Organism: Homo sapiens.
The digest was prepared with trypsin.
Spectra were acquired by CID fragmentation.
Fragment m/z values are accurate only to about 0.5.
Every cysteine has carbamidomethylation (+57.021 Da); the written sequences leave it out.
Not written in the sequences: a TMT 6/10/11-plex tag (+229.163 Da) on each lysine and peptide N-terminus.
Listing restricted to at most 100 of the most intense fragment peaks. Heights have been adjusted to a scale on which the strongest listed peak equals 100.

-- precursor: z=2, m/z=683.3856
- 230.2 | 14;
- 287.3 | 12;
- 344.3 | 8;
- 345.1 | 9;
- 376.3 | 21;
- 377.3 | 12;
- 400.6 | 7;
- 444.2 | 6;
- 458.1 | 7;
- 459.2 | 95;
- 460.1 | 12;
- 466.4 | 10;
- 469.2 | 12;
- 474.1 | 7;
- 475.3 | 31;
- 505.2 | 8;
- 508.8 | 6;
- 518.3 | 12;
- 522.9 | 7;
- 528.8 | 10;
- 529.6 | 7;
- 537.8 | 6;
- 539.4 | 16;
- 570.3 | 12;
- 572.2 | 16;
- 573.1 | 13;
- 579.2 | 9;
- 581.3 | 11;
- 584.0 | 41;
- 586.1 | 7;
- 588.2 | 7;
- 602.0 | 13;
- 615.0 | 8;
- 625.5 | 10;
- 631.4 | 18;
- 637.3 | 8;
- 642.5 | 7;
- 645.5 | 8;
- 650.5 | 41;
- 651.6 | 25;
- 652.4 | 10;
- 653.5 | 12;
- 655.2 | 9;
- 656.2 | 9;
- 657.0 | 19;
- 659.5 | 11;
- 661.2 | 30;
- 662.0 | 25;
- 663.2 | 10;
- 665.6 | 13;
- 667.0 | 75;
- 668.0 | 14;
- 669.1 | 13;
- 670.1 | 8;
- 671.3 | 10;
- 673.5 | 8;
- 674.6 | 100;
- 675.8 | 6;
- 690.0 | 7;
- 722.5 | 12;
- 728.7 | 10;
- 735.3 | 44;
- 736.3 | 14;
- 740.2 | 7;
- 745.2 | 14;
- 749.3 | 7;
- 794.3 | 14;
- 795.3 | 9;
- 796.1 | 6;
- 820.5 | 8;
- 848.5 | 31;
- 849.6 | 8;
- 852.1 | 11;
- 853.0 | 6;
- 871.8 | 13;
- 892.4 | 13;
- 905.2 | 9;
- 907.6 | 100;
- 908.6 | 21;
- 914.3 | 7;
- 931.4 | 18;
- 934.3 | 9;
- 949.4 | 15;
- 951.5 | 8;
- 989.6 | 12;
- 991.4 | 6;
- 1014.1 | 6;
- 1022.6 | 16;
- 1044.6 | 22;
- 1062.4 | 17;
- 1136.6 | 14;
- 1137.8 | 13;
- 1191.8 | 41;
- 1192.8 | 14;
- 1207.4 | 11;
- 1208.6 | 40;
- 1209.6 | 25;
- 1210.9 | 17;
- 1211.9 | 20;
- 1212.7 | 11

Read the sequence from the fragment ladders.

A neutral mass of 1364.757 Da follows from the precursor at m/z 683.3856 with charge 2+.

y ions, from the C-terminus, starting at water plus a proton (19.018):
y(n) 518.3: +499.3 = unidentified residues
y(n) 631.4: +113.1 = L/I
y(n) 794.3: +162.9 = Y
y(n) 907.6: +113.3 = L/I
y(n) 1022.6: +115.0 = D
From the end of the y ladder to the whole peptide (MH+): 343.2 = N with the terminal +229.16

The b ladder begins at 1.007 (a proton) and is read from the N-terminus:
b1 344.3: +343.3 = N with the terminal +229.16
b2 459.2: +114.9 = D
b3 572.2: +113.0 = L/I
b4 735.3: +163.1 = Y
b5 848.5: +113.2 = L/I
b(n) 1191.8: +343.3 = unidentified residues
Between the last b ion and the whole peptide (MH+ - H2O): 156.0 = R

Result: NDLYL<gap 343.3>R, incomplete where a mass is shown. Read L as L or I.

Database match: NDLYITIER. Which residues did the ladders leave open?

343.3: TIE, 343.174 by calculation
Whole peptide: calculated 1364.750 Da, measured 1364.757.

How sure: near certain
Fragment ions:
344.3 b1
459.2 b2
460.1 b2 M+1
518.3 y4
572.2 b3
631.4 y5
674.6 precursor-H2O 2+
735.3 b4
736.3 b4 M+1
794.3 y6
795.3 y6 M+1
848.5 b5
849.6 b5 M+1
907.6 y7
908.6 y7 M+1
931.4 b6-H2O
1022.6 y8
1044.6 b7-H2O
1191.8 b8
1192.8 b8 M+1